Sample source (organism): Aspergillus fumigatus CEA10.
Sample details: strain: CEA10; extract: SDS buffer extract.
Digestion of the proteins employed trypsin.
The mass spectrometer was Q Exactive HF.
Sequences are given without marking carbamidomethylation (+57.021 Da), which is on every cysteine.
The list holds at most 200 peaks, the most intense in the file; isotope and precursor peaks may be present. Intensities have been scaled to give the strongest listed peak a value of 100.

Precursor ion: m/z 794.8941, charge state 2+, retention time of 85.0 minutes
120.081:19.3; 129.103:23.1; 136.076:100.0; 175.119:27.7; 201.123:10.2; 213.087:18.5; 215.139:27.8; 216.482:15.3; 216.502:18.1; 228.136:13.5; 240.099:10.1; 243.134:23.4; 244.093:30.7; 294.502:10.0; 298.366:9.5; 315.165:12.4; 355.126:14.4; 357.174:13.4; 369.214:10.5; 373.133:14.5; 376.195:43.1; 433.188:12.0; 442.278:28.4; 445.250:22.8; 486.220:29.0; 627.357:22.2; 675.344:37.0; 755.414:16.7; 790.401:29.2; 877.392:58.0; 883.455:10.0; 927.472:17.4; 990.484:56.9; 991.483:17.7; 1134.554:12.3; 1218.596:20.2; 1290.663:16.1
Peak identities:
mz,ion
175.119,y1
215.139,a2
243.134,b2
355.126,internal-EQD-H2O
373.133,internal-EQD
376.195,y3
486.220,b4
675.344,y6
877.392,y8
990.484,y9
991.483,y9 isotope
1218.596,y11
Top candidate: LEQDILSDLADSNR
Match probability: 99%
PTMs: none; Calculated monoisotopic mass: 1587.7740 Da; Mass error: -0.2 ppm; Explained intensity: 42%; Source protein: Mannose-1-phosphate guanyltransferase (KXV57_008164, A0A229XXW4); Protein's organism: Aspergillus fumigatus; Neutral mass: 1587.774 Da; Stretches of unproven order: L1-E2, S7-D8, L9-D11, S12-N13